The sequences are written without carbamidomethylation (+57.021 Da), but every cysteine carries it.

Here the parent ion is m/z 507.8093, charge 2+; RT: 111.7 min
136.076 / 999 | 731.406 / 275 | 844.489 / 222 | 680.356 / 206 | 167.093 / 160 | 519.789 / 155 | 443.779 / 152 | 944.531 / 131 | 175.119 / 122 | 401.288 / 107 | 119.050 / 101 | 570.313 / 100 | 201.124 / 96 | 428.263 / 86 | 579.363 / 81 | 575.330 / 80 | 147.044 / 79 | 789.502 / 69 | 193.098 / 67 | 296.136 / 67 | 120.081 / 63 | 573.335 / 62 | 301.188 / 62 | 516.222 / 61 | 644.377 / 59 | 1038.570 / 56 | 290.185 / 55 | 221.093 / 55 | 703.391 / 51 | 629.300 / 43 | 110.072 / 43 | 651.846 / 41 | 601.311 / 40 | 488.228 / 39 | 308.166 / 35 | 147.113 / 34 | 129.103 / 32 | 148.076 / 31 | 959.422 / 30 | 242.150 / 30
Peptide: QLTRDLLR 55%; or AGPPPPPLLR 20%
The fragments do not clearly separate these candidates.
Precursor neutral mass: 1013.604 Da
Peaks accounted for, assuming the first:
y7(2+) 443.779
y1 175.119
y3 401.288
b2 242.150

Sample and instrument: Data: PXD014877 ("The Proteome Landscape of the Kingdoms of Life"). Protease: trypsin. The peptide ions were fragmented by HCD; the mass spectrometer was Q Exactive.